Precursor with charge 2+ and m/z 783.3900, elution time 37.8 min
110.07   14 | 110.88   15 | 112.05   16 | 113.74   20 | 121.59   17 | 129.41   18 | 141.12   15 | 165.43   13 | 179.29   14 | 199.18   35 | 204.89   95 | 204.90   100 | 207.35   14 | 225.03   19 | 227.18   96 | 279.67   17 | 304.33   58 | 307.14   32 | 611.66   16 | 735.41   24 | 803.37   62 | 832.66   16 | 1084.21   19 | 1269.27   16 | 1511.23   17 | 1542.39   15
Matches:
1. ILVQDGHPGENVC(cam)K (0.60)
What each peak is:
y2+: 307.14
y7+: 803.37
b2+: 227.18
a2+: 199.18
H immonium: 110.07

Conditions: For digestion, trypsin was used. Note that the instrument was Q Exactive.